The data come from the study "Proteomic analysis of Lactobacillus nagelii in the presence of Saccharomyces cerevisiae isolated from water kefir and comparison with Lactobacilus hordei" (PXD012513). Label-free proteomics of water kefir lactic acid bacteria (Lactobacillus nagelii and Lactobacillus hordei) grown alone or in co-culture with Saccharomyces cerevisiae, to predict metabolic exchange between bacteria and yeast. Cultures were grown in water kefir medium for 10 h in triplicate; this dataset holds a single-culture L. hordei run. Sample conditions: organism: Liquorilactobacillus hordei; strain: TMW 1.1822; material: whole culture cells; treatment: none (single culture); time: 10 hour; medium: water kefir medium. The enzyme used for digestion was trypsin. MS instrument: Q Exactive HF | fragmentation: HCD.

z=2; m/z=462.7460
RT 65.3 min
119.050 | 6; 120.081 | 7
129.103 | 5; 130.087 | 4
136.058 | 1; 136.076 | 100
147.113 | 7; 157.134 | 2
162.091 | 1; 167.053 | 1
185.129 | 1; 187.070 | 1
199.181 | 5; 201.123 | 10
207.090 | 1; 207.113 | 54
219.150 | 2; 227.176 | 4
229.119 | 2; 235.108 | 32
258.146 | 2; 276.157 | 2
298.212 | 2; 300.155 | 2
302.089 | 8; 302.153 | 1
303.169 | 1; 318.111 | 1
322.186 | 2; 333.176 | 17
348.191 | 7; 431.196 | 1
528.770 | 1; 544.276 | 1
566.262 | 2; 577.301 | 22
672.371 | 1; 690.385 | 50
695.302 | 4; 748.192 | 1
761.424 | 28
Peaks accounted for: 147.113 -> y1 +K | 276.157 -> y2 +E | 333.176 -> y3 +G | 577.301 -> y5 +LM | 690.385 -> y6 +L | 761.424 -> y7 +A | 235.108 -> b2 +YA | 348.191 -> b3 +L | 129.103 -> y1-H2O | 130.087 -> y1-NH3 | 258.146 -> y2-H2O | 672.371 -> y6-H2O | 207.113 -> a2 | 157.134 -> AL-CO internal | 185.129 -> AL internal | 187.070 -> GE internal | 199.181 -> LL-CO internal | 227.176 -> LL internal | 298.212 -> ALL internal | 302.153 -> LMG internal | 318.111 -> MGE internal | 431.196 -> LMGE internal | 136.076 -> Imm-Y
Best hit: YALLMGEK
Confidence in the match: almost certain
Elemental formula: C42H69N9O12S | Calculated mass: 923.4786 Da | Explained intensity: 87% | Bond coverage: 6 of 7 | From protein: Glycine--tRNA ligase beta subunit (glyS, A0A3S6QPF7)